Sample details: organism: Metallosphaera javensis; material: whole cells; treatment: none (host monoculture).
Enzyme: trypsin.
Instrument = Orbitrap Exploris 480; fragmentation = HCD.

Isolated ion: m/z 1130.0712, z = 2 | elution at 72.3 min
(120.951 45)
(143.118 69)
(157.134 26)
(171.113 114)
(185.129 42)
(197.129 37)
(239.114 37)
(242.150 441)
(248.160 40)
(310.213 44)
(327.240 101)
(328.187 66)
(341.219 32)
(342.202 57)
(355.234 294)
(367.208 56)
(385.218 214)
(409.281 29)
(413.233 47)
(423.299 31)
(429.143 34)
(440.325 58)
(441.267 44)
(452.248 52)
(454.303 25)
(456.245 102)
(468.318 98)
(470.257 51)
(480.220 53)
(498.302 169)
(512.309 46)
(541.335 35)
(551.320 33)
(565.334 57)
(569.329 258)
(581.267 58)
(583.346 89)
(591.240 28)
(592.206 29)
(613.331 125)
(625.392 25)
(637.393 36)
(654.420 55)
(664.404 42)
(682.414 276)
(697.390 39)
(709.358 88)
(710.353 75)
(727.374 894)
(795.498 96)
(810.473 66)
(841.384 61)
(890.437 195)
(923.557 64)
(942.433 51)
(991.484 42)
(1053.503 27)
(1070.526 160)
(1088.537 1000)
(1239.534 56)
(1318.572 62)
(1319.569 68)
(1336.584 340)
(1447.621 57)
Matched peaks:
ion	m/z
y2	248.160
y3	385.218
y4	498.302
y5	613.331
y6	727.374
y7	890.437
y8	991.484
y9	1088.537
y10	1239.534
y11	1336.584
b2	171.113
b3	242.150
b4	355.234
b5	468.318
b6	583.346
b7	682.414
b8	795.498
b9	923.557
y3-H2O	367.208
y6-H2O	709.358
y6-NH3	710.353
y9-H2O	1070.526
y11-H2O	1318.572
y11-NH3	1319.569
y12-NH3	1447.621
b6-H2O	565.334
b7-H2O	664.404
a2	143.118
a4	327.240
a5	440.325
a7	654.420
int(LA-CO)	157.134
int(LA)	185.129
int(HT)	239.114
int(IDV)	328.187
int(VLQ)	341.219
int(LID)	342.202
int(LIDV)	441.267
int(DVLQ)	456.245
int(NDIH)	480.220
int(PTYND)	591.240
Peptide: GLALIDVLQPC[+47.9847]PTYNDIHTK - 90%
Elemental formula: C99H159N25O33S; Mass error: +1.1 ppm; Share of listed intensity explained: 84%; Cleavages seen: 17 of 19; Precursor neutral mass: 2258.128 Da; Order not fixed by the main ion series: G1-L2, T19-K20